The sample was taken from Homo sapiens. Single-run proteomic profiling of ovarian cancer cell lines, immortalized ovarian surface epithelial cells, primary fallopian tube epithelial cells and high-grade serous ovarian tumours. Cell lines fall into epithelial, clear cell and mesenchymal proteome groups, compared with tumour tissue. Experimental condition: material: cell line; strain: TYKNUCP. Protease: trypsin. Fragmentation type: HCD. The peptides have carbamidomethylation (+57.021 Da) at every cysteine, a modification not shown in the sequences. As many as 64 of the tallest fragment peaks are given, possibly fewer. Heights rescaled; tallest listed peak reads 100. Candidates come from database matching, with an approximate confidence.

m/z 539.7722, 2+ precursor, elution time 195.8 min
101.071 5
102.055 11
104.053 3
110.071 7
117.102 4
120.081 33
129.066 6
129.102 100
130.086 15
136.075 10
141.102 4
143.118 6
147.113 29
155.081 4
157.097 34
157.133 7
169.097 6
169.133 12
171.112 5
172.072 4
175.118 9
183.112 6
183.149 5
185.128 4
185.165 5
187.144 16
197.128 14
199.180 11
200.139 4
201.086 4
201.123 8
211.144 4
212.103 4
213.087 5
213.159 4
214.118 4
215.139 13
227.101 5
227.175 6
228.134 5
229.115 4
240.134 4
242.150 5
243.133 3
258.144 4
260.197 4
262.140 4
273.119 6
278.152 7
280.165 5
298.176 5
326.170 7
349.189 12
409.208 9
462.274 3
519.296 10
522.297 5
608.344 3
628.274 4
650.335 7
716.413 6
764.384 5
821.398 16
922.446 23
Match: [Carbamyl]-ITGNMGLAMK (very high)
Modified residues: carbamylation on the N-terminus
Elemental formula: C44H79N13O14S2
Calculated mass: 1077.5311 Da
Error: -1.1 ppm
Matched intensity: 52%
Bonds covered: 9 of 9
Protein match: Sterol carrier protein 2 (SCP2, P22307)
Neutral mass: 1077.530 Da
Ion assignments:
y1 147.113
y2 278.152
y3 349.189
y4 462.274
y5 519.296
y6 650.335
y7 764.384
y8 821.398
y9 922.446
b1 157.097
b2 258.144
y1-NH3 130.086
b2-H2O 240.134
a1 129.102
internal GL-CO 143.118
internal LA-CO 157.133
internal GL 171.112
internal GN 172.072
internal LA 185.128
internal GLA 242.150
internal TGN 273.119
immonium M 104.053